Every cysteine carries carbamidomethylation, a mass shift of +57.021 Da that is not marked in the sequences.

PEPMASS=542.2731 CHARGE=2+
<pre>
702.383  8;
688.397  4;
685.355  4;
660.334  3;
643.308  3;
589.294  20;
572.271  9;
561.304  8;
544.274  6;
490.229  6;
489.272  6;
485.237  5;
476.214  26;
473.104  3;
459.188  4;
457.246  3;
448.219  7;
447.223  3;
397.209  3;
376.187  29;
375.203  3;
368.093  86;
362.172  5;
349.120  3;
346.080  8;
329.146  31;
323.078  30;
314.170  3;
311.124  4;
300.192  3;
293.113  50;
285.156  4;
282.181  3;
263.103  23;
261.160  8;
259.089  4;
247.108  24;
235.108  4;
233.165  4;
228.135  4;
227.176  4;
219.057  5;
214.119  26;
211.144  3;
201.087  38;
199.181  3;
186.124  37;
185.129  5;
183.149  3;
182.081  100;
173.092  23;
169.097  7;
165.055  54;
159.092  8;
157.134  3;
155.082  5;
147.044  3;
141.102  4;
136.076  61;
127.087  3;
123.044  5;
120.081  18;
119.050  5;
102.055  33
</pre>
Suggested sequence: NVDFLIAEY
Est. probability: 0.99
Modifications: none
Elemental formula: C51H74N10O16
Calculated monoisotopic mass: 1082.5284 Da
From protein: Betaine--homocysteine S-methyltransferase 1-like (LOC116294619, A0A6P8HSE7)
Residues: 146-154
Observed mass: 1082.532 Da
Residues the ladder does not order: N1-V2
Fragment ions:
y1: 182.081
y2: 311.124
b2: 214.119
b3: 329.146
b4: 476.214
b5: 589.294
b6: 702.383
y2-H2O: 293.113
b4-NH3: 459.188
b5-NH3: 572.271
b6-NH3: 685.355
a2: 186.124
a4: 448.219
a5: 561.304
IA-CO internal: 157.134
AE-CO internal: 173.092
IA internal: 185.129
LI-CO internal: 199.181
AE internal: 201.087
LI internal: 227.176
FL-CO internal: 233.165
DF-CO internal: 235.108
FL internal: 261.160
DF internal: 263.103
IAE internal: 314.170
VDF internal: 362.172
DFL internal: 376.187
DFLI internal: 489.272
immonium E: 102.055
immonium F: 120.081
immonium Y: 136.076

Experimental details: The sample is from Actinia fragacea. Digested with trypsin. Acquisition details: instrument Q Exactive HF, fragmentation HCD.